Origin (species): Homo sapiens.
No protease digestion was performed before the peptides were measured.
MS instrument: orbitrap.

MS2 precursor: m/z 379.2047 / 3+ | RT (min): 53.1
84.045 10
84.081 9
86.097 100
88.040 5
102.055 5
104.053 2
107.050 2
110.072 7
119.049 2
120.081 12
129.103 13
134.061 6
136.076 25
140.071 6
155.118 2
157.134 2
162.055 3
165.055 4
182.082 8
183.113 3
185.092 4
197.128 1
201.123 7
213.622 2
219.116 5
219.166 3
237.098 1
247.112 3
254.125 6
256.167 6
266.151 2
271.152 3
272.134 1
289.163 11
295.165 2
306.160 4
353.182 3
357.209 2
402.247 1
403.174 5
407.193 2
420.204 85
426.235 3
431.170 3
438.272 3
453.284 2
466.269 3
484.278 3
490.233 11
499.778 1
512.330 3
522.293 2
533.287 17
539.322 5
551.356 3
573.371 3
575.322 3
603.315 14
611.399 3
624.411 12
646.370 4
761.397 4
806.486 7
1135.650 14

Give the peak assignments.
m/z 84.08: Imm-K-NH3
m/z 86.10: Imm-L/I
m/z 88.04: Imm-D
m/z 104.05: Imm-M
m/z 183.11: b2-CH4SO
m/z 219.12: a2
m/z 247.11: b2
m/z 271.15: internal-NR
m/z 306.16: y2
m/z 403.17: y3-NH3
m/z 420.20: y3
m/z 426.24: b4-CH4SO
m/z 490.23: b4
m/z 533.29: y4
m/z 539.32: b5-CH4SO
m/z 575.32: a5
m/z 603.32: b5
m/z 646.37: y5
m/z 761.40: y6

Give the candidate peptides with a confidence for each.
M[+15.9949]VKDLINRM
Match confidence: 99%

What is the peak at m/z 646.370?
m/z 646.370 is y5: the last 5 residues (LINRM), charge 1+.

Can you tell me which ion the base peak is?
At m/z 86.097: Imm-L/I, corresponding to the immonium ion of leucine or isoleucine.

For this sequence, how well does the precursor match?
m/z (calc) = 379.2036; error = +2.9 ppm.